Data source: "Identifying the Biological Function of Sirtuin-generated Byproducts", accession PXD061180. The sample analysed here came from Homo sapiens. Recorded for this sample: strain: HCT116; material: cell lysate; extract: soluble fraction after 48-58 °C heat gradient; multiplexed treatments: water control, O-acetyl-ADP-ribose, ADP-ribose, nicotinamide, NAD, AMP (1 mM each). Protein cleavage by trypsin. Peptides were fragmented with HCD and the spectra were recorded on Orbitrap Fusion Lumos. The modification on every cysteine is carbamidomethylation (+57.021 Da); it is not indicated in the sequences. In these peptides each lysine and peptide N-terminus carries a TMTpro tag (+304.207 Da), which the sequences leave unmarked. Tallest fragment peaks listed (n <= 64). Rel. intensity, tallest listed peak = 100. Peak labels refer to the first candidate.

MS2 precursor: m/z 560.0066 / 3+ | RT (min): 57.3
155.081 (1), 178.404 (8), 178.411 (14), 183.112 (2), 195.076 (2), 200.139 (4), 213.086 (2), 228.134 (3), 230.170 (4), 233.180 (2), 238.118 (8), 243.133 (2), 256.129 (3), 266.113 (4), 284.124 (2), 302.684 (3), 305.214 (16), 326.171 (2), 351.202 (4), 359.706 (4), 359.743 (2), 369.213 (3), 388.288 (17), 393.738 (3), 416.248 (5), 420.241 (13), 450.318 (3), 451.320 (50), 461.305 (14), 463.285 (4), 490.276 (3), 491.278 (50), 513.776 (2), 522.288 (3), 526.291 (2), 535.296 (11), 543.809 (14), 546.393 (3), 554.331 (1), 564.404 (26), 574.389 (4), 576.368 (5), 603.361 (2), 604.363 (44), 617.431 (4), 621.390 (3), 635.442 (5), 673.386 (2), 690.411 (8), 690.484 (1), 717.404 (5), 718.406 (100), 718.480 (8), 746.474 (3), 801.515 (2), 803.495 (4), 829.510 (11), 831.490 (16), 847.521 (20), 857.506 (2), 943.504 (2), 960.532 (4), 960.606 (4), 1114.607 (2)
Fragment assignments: 451.320 [y1 +K]; 564.404 [y2 +I]; 635.442 [y3 +A]; 718.480 [y4 +T(-h2o)]; 359.743 [y4++]; 847.521 [y5 +E]; 960.606 [y6 +I]; 420.241 [b1 +D]; 491.278 [b2 +A]; 604.363 [b3 +L]; 718.406 [b4 +N]; 831.490 [b5 +I]; 960.532 [b6 +E]; 1114.607 [b8 +T(-h2o)A]; 546.393 [y2-H2O]; 617.431 [y3-H2O]; 829.510 [y5-H2O]; 943.504 [b6-NH3]; 463.285 [a2]; 576.368 [a3]; 690.411 [a4]; 803.495 [a5]; 554.331 [prec-NH3+++]; 155.081 [internal-T(-h2o)A]; 195.076 [internal-ET(-h2o)-H2O]; 200.139 [internal-LN-CO]; 213.086 [internal-ET(-h2o)]; 228.134 [internal-LN]; 243.133 [internal-IE]; 266.113 [internal-ET(-h2o)A-H2O]; 284.124 [internal-ET(-h2o)A]; 326.171 [internal-IET(-h2o)]; 305.214 [whole tag]
ID: DALNIET(-h2o)AIK (fairly high)